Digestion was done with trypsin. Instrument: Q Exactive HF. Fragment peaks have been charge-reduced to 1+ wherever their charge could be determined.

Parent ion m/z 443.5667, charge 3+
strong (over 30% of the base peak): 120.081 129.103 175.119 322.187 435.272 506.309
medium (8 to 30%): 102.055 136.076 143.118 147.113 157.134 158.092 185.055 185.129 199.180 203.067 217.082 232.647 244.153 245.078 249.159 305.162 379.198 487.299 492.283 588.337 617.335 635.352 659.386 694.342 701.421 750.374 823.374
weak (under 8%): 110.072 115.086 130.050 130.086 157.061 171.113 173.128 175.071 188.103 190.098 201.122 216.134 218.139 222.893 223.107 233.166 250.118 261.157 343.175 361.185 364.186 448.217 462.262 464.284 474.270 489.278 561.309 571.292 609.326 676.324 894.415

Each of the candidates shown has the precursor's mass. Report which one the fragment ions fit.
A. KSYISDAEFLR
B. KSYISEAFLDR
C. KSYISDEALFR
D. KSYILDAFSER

Answer: C, KSYISDEALFR. Ion types: b and y; matched: 10 for A, 5 for B, 12 for C and 4 for D.

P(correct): 0.99
What each peak is: 175.119 y1; 322.187 y2; 435.272 y3; 218.139 y3^2; 506.309 y4; 635.352 y5; 750.374 y6; 216.134 b2; 379.198 b3; 492.283 b4; 694.342 b6; 894.415 b8; 158.092 y1-NH3; 305.162 y2-NH3; 489.278 y4-NH3; 617.335 y5-H2O; 361.185 b3-H2O; 474.270 b4-H2O; 561.309 b5-H2O; 676.324 b6-H2O; 464.284 a4; 157.134 internal AL-CO; 173.128 internal IS-CO; 175.071 internal SD-CO; 185.055 internal SD-H2O; 185.129 internal AL; 201.122 internal IS; 203.067 internal SD; 217.082 internal DE-CO; 233.166 internal LF-CO; 245.078 internal DE; 261.157 internal LF; 364.186 internal SYI; 102.055 immonium E; 120.081 immonium F; 136.076 immonium Y